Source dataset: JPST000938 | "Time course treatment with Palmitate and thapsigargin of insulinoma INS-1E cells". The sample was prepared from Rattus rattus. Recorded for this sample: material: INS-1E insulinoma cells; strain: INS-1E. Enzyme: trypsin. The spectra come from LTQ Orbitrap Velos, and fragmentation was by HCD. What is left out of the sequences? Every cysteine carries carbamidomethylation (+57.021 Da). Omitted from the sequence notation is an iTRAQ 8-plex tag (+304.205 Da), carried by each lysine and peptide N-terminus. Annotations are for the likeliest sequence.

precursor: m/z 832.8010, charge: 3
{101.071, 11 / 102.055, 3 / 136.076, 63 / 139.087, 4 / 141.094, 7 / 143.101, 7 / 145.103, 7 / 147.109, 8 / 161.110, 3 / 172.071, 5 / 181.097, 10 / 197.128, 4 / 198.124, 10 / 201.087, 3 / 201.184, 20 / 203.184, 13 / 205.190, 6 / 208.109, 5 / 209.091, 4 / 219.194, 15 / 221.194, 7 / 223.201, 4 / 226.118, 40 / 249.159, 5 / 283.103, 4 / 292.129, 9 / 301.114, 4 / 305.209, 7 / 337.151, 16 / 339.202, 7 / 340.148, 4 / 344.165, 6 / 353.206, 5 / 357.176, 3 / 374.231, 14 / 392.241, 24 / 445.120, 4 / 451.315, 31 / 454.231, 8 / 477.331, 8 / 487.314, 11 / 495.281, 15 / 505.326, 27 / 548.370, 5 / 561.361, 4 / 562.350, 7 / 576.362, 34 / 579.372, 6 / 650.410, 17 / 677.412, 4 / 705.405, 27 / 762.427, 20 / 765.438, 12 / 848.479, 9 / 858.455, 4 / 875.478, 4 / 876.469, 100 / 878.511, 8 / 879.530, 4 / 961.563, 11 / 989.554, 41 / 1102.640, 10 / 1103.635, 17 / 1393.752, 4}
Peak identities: 101.071 imm. Q, 102.055 imm. E, 136.076 imm. Y, 172.071 internal-GN, 198.124 internal-QP-CO, 201.087 internal-AE, 226.118 internal-QP, 283.103 internal-EGN-H2O, 292.129 internal-YQ, 301.114 internal-EGN, 305.209 cleaved tag, 339.202 internal-PQL, 357.176 internal-QLD, 392.241 b1, 451.315 y1, 454.231 internal-PQLD, 477.331 a2, 487.314 b2-H2O, 495.281 y6-NH3(2+), 505.326 b2, 548.370 a3, 561.361 y2-H2O, 562.350 y2-NH3, 576.362 b3, 579.372 y2, 650.410 y3, 677.412 a4, 705.405 b4, 762.427 b5, 765.438 y4, 848.479 a6, 858.455 b6-H2O, 876.469 b6, 878.511 y5, 961.563 a7, 989.554 b7, 1102.640 b8, 1103.635 y7, 1393.752 b10
ID: SLAEGNLLYQPQLDAQK
Certainty: confident
Monoisotopic mass: 2495.3845 Da
Precursor mass error: -1.3 ppm
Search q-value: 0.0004
Source protein: VPS37B subunit of ESCRT-I (Vps37b, D3ZU64)
Neutral mass: 2495.381 Da
Order taken from the database: Y9-Q10, P11-Q12